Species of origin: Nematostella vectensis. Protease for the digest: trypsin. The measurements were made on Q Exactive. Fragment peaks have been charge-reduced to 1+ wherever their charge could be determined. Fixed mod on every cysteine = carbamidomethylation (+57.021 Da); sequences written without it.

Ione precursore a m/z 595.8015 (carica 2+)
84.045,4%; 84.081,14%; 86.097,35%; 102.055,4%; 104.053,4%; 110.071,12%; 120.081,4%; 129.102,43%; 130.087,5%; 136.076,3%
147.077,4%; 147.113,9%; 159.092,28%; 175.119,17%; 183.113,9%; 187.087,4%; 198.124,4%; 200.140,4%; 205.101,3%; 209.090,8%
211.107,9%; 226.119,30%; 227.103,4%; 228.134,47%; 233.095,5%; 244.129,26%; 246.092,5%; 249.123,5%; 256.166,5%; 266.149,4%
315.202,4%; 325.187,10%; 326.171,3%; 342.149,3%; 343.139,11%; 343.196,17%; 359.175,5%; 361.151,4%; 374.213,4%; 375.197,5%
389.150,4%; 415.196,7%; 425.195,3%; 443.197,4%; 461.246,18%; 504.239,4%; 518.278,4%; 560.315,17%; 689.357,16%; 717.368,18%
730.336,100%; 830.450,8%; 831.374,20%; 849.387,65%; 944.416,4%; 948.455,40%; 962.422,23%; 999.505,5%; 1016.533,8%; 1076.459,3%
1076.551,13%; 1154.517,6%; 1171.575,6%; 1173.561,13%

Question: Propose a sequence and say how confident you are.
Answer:
- SSWLAQHAYK (confidence 99%)

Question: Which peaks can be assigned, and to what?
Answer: 84.045 [imm Q-NH3], 84.081 [imm K-NH3], 86.097 [imm L/I], 110.071 [imm H], 129.102 [y1-H2O], 130.087 [y1-NH3], 136.076 [imm Y], 147.077 [a2], 147.113 [y1], 159.092 [imm W], 343.139 [b3-H2O], 361.151 [b3], 518.278 [y4], 717.368 [y6], 830.450 [y7], 999.505 [y8-NH3], 1016.533 [y8]

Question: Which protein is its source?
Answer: Trimethyllysine dioxygenase, mitochondrial (NEMVEDRAFT_v1g122521, A7SLB9), residues 60 to 69.

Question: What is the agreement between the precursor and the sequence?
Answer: The m/z should be 595.8013 in theory, so the error is +0.4 ppm.

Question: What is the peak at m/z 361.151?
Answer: m/z 361.151, ion b3, the first 3 residues (SSW), charge 1+.

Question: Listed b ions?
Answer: b3.